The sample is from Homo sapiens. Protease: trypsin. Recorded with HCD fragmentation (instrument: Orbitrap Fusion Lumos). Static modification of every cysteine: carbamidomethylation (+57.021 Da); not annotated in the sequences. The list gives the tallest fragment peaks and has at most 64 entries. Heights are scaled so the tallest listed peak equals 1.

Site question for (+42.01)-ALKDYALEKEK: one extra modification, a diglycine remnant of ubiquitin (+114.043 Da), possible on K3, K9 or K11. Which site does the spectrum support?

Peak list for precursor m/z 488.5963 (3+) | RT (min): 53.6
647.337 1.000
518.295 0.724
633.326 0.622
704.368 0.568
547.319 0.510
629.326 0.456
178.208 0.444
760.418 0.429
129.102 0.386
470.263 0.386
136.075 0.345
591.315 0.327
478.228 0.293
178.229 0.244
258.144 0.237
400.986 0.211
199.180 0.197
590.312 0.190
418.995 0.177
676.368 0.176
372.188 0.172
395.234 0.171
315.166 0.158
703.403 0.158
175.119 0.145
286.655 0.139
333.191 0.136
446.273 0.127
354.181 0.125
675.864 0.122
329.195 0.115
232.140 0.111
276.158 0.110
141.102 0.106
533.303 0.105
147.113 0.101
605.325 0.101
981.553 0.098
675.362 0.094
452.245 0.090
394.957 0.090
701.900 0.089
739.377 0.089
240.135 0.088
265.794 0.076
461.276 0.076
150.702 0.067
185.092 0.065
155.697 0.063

Fits K9, not K11: y1 at 147.113 and y2 at 276.158. Looking at y3 at 518.295, b5 at 633.326 and y4 at 647.337, the match is with K9, not with K3. (+42.01)-ALKDYALEK(+114.04)EK, with K9 as the site.

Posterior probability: 99%
What each peak is: 147.11: y1 | 276.16: y2 | 518.30: y3 | 647.34: y4 | 760.42: y5 | 675.86: y10^2 | 470.26: b4 | 633.33: b5 | 704.37: b6 | 129.10: y1-H2O | 258.14: y2-H2O | 629.33: y4-H2O | 315.17: y4-H2O^2 | 452.25: b4-H2O | 676.37: a6 | 354.18: EK(+114.04)-H2O internal | 372.19: EK(+114.04) internal | 478.23: KDYA internal | 136.08: imm(Y)